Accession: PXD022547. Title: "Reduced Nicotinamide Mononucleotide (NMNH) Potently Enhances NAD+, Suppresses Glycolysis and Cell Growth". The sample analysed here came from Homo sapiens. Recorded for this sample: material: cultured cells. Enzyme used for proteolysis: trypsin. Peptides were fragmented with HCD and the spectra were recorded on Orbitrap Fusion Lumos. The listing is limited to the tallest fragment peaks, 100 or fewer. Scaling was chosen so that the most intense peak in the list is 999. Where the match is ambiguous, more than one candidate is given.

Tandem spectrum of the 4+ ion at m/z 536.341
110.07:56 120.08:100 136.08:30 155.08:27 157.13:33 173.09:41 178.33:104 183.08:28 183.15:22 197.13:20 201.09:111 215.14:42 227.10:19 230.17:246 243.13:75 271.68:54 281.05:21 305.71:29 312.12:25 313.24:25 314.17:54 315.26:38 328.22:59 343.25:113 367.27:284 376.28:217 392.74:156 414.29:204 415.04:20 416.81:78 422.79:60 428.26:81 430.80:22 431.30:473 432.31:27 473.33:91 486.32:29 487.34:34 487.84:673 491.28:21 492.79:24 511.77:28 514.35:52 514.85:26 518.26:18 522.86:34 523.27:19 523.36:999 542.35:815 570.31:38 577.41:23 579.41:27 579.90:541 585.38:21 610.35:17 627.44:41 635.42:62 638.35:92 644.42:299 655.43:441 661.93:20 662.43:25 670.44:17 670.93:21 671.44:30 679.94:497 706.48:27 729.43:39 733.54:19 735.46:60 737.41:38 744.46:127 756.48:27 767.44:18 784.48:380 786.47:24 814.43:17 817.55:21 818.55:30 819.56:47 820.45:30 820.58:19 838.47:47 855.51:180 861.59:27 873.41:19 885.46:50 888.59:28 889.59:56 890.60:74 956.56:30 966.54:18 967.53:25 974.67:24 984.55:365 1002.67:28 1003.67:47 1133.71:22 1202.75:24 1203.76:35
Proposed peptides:
1. [+229.1629]-IAQLEAELALQK[+229.1629]K[+229.1629] (near certain, 99%)
Modified residues: a TMT 6/10/11-plex tag on the N-terminus, a TMT 6/10/11-plex tag on K12 and a TMT 6/10/11-plex tag on K13
Calculated mass: 2141.3392 Da
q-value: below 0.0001
Protein match: Pre-mRNA-splicing regulator WTAP (WTAP, Q15007)
Position in protein: 180-192
Measured neutral mass: 2141.335 Da
Order not shown by the fragments: none
Annotated peaks:
  523.36 y5++
  542.35 b3
  487.84 y4++
  579.90 y6++
  679.94 y8++
  431.30 y3++
  655.43 b4
  784.48 b5
  984.55 b7
  644.42 y7++
  367.27 y2++
  230.17 intact tag
  376.28 y1
  414.29 b2
  855.51 b6
  744.46 y9++
  343.25 b1
  201.09 int EA
  243.13 int LE
  635.42 y7-H2O++
  735.46 y9-H2O++
  422.79 y3-NH3++
  314.17 int LEA
  514.35 a3
  215.14 int LE-CO
  173.09 int EA-CO
  627.44 a4
  315.26 a1
  956.56 a7
  671.44 y8-NH3++
  486.32 int QK[+229.1629]
  183.08 int EA-H2O
  756.48 a5
  861.59 y3
  514.85 y5-NH3++
  967.53 b7-NH3
  974.67 y4
  670.93 y8-H2O++
  733.54 y2
  767.44 b5-NH3
  966.54 b7-H2O